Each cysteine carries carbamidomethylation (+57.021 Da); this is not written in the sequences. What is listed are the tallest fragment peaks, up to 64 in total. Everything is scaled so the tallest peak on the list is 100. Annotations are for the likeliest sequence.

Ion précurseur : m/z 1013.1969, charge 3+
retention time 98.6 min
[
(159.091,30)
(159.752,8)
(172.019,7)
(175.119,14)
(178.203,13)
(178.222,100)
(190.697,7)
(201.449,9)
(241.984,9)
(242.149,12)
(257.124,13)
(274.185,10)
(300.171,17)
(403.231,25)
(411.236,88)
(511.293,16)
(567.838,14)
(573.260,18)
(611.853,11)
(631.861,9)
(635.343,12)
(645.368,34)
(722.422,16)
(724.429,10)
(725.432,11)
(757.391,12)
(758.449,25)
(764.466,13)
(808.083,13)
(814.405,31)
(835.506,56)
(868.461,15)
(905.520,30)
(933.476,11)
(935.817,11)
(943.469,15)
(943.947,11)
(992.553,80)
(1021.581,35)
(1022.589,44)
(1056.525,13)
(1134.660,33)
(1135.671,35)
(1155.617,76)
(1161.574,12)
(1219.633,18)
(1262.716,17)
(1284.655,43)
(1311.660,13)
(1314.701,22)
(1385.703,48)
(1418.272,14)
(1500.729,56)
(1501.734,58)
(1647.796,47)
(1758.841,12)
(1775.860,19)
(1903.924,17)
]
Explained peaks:
175.12,y1
274.19,y2
403.23,y3
645.37,y4
758.45,y5
905.52,y6
992.55,y7
1155.62,y8
1284.66,y9
1385.70,y10
1500.73,y11
1647.80,y12
1775.86,y13
1903.92,y14
411.24,b3
722.42,b6
835.51,b7
1021.58,b8
511.29,b8^2+
1134.66,b9
567.84,b9^2+
1262.72,b10
631.86,b10^2+
1758.84,y13-NH3
943.47,y14-H2O^2+
943.95,y14-NH3^2+
868.46,b14-H2O^2+
933.48,b15-NH3^2+
242.15,internal LQ
257.12,internal QQ
300.17,internal LW
764.47,internal PK[GG]PTLL
159.09,imm(W)
1022.59,b8 isotope
1135.67,b9 isotope
1501.73,y11 isotope
Assignment: APK[GG]PTLLWLQQFDTEYSFLK[GG]EVR (moderate)
Measured neutral mass: 3036.569 Da

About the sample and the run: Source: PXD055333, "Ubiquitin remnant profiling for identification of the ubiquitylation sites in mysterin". organism=Homo sapiens. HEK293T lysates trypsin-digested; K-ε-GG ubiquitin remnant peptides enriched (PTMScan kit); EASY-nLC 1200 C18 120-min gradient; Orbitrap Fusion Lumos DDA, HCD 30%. Conditions of this sample: strain: HEK293T; material: cells; genotype: mysterin RZ finger mutant (H4509A) overexpression; extract: K-ε-GG ubiquitin remnant peptide enrichment. Protease used: trypsin. Instrument and fragmentation method: Orbitrap Fusion Lumos, HCD.